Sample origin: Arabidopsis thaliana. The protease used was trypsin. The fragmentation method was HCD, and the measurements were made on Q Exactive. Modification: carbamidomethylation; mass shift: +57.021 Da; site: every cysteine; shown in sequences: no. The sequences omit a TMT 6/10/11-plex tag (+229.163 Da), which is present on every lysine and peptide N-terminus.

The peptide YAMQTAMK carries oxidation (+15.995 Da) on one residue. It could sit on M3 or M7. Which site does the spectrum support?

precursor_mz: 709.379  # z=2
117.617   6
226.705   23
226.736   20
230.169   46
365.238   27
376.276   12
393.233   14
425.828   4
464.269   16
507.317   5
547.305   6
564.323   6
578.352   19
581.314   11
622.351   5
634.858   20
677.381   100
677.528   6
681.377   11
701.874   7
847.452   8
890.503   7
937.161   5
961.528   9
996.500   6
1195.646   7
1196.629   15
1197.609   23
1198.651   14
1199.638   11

What is seen for y_2 at 507.317 and y_3 at 578.352 fits M3 and does not fit M7. YAM(ox)QTAMK, with M3 as the site.

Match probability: 99%
Annotated peaks: 376.276 [y_1]; 507.317 [y_2]; 578.352 [y_3]; 393.233 [b_1]; 464.269 [b_2]; 890.503 [y_6-CH4SO]; 961.528 [y_7-CH4SO]; 547.305 [b_3-CH4SO]; 847.452 [b_6-CH4SO]; 365.238 [a_1]; 677.381 [p-CH4SO(2+)]; 230.169 [cleaved tag]